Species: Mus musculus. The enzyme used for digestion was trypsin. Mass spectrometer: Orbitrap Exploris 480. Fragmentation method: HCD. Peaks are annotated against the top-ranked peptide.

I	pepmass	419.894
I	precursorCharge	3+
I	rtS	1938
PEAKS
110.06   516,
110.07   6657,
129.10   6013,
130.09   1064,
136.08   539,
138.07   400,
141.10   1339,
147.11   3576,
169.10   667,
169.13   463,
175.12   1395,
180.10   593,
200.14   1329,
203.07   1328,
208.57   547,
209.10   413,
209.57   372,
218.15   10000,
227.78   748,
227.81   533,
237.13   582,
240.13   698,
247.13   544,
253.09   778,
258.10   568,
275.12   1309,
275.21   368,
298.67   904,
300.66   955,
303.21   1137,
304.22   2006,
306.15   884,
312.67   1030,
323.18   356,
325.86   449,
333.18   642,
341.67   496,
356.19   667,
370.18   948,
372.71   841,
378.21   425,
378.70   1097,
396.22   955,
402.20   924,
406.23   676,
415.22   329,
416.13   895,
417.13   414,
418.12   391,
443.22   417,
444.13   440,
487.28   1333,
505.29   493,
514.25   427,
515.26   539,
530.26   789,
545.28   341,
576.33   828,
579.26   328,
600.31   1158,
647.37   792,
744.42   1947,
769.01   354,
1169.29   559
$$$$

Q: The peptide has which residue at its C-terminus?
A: Lysine (K).

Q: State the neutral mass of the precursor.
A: 1256.660 Da = 3 × (m/z − 1.00728).

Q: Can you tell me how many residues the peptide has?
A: It has 13 residues.

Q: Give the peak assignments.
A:
147.11: y1 +K
218.15: y2 +A
406.23: y4 +ST
505.29: y5 +V
576.33: y6 +A
647.37: y7 +A
744.42: y8 +P
372.71: y8++
545.28: y11++ +AHH
396.22: y12+++ +P
169.10: b2 +AP
240.13: b3 +A
514.25: b5 +HH
306.15: b6++ +P
341.67: b7++ +A
129.10: y1-H2O
130.09: y1-NH3
200.14: y2-H2O
487.28: y5-H2O
141.10: a2
209.10: internal-AH
247.13: internal-HH-CO
275.12: internal-HH
443.22: internal-PAHH
110.07: Imm-H

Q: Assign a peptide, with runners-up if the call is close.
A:
1) APAHHPAAVSTAK [secure, 99%]